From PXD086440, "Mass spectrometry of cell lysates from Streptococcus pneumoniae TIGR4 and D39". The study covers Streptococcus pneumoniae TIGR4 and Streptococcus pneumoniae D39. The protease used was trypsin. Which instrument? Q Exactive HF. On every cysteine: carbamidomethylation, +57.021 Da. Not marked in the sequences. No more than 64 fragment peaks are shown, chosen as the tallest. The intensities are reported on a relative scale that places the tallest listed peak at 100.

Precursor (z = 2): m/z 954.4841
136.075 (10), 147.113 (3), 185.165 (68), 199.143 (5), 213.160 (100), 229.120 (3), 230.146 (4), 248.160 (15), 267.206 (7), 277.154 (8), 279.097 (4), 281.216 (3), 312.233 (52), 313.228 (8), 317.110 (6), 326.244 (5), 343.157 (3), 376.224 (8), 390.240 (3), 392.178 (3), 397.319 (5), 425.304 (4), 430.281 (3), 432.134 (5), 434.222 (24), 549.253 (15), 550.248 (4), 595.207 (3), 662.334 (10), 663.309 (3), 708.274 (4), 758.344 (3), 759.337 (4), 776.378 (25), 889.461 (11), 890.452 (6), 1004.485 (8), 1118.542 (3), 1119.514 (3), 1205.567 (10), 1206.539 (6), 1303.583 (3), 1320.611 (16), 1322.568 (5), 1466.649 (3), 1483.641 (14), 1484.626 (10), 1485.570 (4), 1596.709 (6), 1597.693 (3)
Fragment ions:
  147.113 y1
  248.160 y2
  434.222 y4
  549.253 y5
  662.334 y6
  776.378 y7
  889.461 y8
  1004.485 y9
  1118.542 y10
  1205.567 y11
  1320.611 y12
  1483.641 y13
  1596.709 y14
  213.160 b2
  312.233 b3
  425.304 b4
  230.146 y2-18
  1303.583 y12-17
  1466.649 y13-17
  185.165 a2
  397.319 a4
  199.143 VV internal
  277.154 LY internal
  279.097 YD internal
  317.110 DSN internal
  376.224 VLY internal
  392.178 LYD internal
  432.134 DSND internal
  136.075 imm Y
Suggested sequence: LVVLYDSNDINLDGETK [almost certain]
Mods: none
Molecular formula: C83H134N20O31
Calculated mass: 1906.9524 Da
Error: +0.7 ppm
Explained intensity: 83%
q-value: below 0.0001
Source protein: Probable transketolase (tkt, P22976)
Protein's organism: Streptococcus pneumoniae